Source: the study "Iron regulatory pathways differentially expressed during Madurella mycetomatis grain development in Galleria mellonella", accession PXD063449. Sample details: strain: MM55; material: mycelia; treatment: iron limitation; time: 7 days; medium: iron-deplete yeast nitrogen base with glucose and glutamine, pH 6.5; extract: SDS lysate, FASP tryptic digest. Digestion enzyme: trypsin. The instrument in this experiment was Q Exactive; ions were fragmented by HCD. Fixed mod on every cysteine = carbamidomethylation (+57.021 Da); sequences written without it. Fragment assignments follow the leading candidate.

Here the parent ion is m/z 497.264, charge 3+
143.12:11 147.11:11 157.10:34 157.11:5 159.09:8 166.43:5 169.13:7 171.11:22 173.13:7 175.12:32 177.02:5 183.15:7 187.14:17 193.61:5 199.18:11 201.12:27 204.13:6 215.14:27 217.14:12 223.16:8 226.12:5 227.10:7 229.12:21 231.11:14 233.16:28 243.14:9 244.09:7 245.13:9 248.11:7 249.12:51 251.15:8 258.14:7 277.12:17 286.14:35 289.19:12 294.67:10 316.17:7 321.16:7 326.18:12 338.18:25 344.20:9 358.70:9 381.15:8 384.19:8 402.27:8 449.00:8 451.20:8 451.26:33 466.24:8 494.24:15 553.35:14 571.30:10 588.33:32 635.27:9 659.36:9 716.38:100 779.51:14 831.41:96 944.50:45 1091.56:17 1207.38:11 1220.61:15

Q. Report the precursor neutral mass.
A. The value is 1488.770 Da, the product of (m/z − 1.00728) and 3.

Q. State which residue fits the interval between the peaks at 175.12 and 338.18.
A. The separation is 163.06, consistent with tyrosine (Y) at residue mass 163.06.

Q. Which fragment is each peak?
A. y(1) = 175.12 | y(2) = 338.18 | y(3) = 451.26 | y(4) = 588.33 | y(4)++ = 294.67 | y(5) = 659.36 | y(6) = 716.38 | y(6)++ = 358.70 | y(8) = 944.50 | y(9) = 1091.56 | y(10) = 1220.61 | b(2) = 171.11 | y(1)-H2O = 157.11 | y(2)-NH3 = 321.16 | y(4)-NH3 = 571.30 | a(2) = 143.12 | GV internal = 157.10 | VE-CO internal = 201.12 | HL-CO internal = 223.16 | VE internal = 229.12 | DGA internal = 244.09 | EF-CO internal = 249.12 | HL internal = 251.15 | EF internal = 277.12 | GVE internal = 286.14 | DGAH internal = 381.15

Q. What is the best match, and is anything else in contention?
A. IGVEFLDGAHLYR
Estimated confidence: 99%